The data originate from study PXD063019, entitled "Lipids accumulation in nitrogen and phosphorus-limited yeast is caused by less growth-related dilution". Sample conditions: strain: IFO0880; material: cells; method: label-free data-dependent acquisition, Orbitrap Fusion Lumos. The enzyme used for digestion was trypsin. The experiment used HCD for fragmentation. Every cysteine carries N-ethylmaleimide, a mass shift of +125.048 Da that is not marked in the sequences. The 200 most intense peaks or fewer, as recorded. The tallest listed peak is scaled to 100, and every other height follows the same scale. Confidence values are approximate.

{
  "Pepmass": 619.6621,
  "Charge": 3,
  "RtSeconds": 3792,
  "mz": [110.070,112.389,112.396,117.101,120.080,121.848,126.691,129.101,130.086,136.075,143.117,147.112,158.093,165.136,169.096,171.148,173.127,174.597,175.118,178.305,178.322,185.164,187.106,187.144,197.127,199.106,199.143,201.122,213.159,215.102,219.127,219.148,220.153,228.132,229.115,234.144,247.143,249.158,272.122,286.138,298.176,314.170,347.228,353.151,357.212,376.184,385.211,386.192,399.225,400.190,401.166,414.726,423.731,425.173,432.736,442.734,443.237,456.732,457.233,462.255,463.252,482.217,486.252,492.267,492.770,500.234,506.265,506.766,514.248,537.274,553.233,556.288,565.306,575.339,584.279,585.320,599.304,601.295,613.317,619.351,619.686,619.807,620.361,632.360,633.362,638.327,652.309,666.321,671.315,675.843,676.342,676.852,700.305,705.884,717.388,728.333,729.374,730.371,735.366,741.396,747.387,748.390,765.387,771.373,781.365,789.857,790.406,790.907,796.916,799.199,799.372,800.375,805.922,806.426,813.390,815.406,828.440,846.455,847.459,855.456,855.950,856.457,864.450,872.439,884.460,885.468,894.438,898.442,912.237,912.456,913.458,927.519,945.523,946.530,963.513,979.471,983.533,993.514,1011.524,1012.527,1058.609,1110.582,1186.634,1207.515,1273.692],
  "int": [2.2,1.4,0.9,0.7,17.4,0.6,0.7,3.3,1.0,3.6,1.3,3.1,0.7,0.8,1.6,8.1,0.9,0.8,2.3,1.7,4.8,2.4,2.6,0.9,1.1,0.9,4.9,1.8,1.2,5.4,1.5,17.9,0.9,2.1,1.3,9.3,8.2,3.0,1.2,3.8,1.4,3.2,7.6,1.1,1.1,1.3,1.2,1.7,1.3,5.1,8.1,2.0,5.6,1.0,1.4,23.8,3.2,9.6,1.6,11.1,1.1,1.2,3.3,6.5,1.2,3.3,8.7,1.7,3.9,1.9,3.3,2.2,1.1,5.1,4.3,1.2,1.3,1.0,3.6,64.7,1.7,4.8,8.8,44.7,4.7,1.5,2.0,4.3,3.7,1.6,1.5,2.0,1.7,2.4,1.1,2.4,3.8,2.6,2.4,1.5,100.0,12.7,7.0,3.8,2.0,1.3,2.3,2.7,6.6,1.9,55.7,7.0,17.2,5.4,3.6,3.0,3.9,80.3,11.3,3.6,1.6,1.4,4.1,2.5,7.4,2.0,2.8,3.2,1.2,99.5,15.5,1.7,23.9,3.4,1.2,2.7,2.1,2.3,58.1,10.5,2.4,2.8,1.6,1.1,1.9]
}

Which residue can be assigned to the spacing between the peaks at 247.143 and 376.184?
The separation is 129.041, consistent with glutamate (E) at residue mass 129.043.

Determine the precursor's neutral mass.
1855.964 Da, found by subtracting 1.00728 from the m/z and multiplying the difference by 3.

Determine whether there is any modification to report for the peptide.
No, none to report.

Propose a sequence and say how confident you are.
FVEAHSGAIVVDGIDISK (confidence 99%)

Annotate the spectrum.
mz,ion
747.39,y7
912.46,b9
846.46,y8
1011.52,b10
799.37,b8
632.36,y6
945.52,y9
219.15,a2
120.08,F immonium
805.92,y16 2+
913.46,b9 M+1
748.39,y7 M+1
847.46,y8 M+1
462.26,y4
1012.53,b10 M+1
456.73,b9 2+
234.14,y2
506.27,b10 2+
247.14,b2
171.15,int VV-CO
401.17,int DGID
347.23,y3
884.46,a9
800.38,b8 M+1
796.92,y16-H2O 2+
423.73,y8 2+
215.10,int VD
806.43,y16 2+ M+1
400.19,b8 2+
575.34,y5
199.14,int VV
633.36,y6 M+1
584.28,b5
828.44,y8-H2O
286.14,int DGI
771.37,a8
729.37,y7-H2O
671.32,b6
855.46,y17 2+
613.32,b12 2+
946.53,y9 M+1
129.10,y1-H2O
314.17,int VVD
147.11,y1
894.44,b9-H2O
1110.58,b11
187.11,int VD-CO
730.37,y7-H2O M+1
1058.61,y10
185.16,int IV-CO
728.33,b7
705.88,y14 2+
993.51,b10-H2O
110.07,H immonium
556.29,a5
983.53,a10
414.73,y8-H2O 2+
781.37,b8-H2O
885.47,a9 M+1
1273.69,y13
201.12,int IS
927.52,y9-H2O
506.77,b10 2+ M+1
855.95,y17 2+ M+1
457.23,b9 2+ M+1
741.40,y15 2+
856.46,y17 2+ M+2
376.18,b3
399.23,int GIDI
213.16,int IV
585.32,y12-NH3 2+
272.12,int VDG
385.21,int VDGI
130.09,y1-NH3
220.15,a2 M+1
173.13,int IS-CO

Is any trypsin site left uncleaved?
No.

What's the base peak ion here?
The peak at m/z 747.387 is the ion y7, which here means the last 7 residues (DGIDISK), charge 1+.

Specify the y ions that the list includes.
y1, y2, y3, y4, y5, y6, y7, y8, y9, y10, y13, y14, y15, y16 and y17.

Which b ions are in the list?
b2, b3, b5, b6, b7, b8, b9, b10, b11 and b12.